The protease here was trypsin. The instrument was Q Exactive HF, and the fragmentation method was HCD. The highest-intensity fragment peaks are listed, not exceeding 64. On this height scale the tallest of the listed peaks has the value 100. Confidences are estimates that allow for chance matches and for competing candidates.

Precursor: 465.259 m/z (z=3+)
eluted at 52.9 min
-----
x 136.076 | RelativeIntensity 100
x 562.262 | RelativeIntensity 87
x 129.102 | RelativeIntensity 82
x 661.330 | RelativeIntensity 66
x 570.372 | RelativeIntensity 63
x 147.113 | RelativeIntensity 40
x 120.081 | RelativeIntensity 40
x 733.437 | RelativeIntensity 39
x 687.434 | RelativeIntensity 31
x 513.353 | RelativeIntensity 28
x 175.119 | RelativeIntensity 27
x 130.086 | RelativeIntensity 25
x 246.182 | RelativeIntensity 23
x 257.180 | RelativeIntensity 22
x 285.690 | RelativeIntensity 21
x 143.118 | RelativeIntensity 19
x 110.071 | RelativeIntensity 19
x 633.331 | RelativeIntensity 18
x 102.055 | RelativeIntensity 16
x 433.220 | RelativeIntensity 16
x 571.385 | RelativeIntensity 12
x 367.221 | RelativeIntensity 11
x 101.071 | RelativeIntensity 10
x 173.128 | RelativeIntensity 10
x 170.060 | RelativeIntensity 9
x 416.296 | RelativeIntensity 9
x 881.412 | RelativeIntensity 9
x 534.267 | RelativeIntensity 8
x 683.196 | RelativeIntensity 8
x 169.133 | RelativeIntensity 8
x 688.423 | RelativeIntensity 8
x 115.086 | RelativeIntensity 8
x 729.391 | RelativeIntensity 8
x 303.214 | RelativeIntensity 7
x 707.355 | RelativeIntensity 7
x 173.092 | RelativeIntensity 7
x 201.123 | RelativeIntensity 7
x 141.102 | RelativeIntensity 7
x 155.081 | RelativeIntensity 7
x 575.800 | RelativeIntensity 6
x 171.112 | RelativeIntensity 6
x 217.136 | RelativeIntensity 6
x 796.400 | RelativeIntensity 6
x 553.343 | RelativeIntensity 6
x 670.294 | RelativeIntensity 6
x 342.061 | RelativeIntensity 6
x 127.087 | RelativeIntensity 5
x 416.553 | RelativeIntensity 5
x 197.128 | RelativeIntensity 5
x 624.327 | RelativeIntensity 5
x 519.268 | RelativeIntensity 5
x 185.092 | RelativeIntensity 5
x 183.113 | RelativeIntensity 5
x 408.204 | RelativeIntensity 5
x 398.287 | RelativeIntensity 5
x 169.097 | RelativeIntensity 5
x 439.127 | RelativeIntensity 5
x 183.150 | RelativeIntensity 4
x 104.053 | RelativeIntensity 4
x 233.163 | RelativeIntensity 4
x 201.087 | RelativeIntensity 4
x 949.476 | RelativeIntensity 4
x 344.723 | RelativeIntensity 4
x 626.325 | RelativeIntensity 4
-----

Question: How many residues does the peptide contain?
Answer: Its length is 11 residues.

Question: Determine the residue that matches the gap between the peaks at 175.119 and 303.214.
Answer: A gap of 128.095 fits lysine (K), residue mass 128.095.

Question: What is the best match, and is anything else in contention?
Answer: REFEVYGPIKR 99%

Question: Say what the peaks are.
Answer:
- 175.119: y1
- 303.214: y2
- 416.296: y3
- 513.353: y4
- 257.180: y4++
- 570.372: y5
- 285.690: y5++
- 733.437: y6
- 367.221: y6++
- 433.220: b3
- 562.262: b4
- 661.330: b5
- 881.412: b7
- 398.287: y3-H2O
- 553.343: y5-NH3
- 534.267: a4
- 633.331: a5
- 127.087: internal-GP-CO
- 155.081: internal-GP
- 102.055: imm. E
- 120.081: imm. F
- 136.076: imm. Y

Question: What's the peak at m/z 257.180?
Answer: mz=257.180; ion=y4++; description=the last 4 residues (PIKR), charge 2+

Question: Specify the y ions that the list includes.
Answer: y1, y2, y3, y4, y5 and y6.

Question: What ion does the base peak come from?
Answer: The ion at m/z 136.076 is imm. Y, corresponding to the immonium ion of tyrosine.